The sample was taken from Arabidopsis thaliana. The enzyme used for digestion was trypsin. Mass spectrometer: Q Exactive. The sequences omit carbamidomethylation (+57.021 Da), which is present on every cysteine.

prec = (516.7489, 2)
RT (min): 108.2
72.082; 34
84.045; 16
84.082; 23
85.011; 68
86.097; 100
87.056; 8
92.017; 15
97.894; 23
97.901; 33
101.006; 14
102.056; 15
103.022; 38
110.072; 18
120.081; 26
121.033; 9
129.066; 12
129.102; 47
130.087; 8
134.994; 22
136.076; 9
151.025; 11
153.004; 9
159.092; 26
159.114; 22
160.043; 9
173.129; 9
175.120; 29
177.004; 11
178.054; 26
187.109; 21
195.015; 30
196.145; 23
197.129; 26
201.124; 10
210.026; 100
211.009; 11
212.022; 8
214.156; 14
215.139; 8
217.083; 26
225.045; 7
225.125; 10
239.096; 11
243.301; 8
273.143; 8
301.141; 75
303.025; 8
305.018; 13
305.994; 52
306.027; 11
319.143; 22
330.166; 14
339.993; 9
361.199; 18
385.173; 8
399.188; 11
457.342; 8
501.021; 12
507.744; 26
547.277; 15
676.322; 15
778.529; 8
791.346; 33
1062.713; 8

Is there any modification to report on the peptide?
No modification to report.

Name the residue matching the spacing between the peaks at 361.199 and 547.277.
Peak-to-peak difference 186.078; matches tryptophan (W), residue mass 186.079.

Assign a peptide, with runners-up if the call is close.
1) QIDEWWR, secure, 99%

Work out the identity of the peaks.
84.045 (immonium E-H2O) | 86.097 (immonium L/I) | 102.056 (immonium E) | 159.092 (immonium W) | 175.120 (y1) | 214.156 (a2) | 225.125 (b2-NH3) | 361.199 (y2) | 507.744 (prec-H2O 2+) | 547.277 (y3) | 676.322 (y4) | 791.346 (y5)

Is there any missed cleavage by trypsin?
Missed sites: 0.

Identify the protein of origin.
Mediator of RNA polymerase II transcription subunit 23 (MED23, F4I4P3), residues 627 to 633; number of other genes with the same peptide: 3.

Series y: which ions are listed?
y1, y2, y3, y4 and y5.